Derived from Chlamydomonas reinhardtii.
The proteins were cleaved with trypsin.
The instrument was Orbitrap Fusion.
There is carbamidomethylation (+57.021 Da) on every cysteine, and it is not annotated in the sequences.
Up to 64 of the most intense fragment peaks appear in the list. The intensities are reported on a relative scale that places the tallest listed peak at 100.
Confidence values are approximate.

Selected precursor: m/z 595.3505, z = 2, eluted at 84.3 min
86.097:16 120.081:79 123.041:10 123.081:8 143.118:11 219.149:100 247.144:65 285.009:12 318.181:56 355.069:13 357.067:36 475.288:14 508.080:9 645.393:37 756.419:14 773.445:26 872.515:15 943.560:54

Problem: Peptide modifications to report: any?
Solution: Negative.

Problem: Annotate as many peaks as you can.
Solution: 86.097 immonium L/I; 120.081 immonium F; 219.149 a(2); 247.144 b(2); 318.181 b(3); 475.288 y(4); 645.393 y(6); 756.419 y(7)-NH3; 773.445 y(7); 872.515 y(8); 943.560 y(9)

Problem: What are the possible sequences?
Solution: FVAVQGITNIK
Estimated confidence: firm
Other possibilities: none in contention

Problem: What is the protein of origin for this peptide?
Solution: Aminoacyl-transfer RNA synthetases class-II family profile domain-containing protein (CHLRE_02g142352v5, A0A2K3E417), residues 652 to 662.

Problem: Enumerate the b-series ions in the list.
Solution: b2 and b3.

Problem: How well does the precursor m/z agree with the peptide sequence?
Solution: A theoretical m/z of 595.3506 puts the error at -0.2 ppm.

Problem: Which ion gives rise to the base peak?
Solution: The identity of the m/z 219.149 peak is a(2): the first 2 residues (FV), charge 1+, minus CO.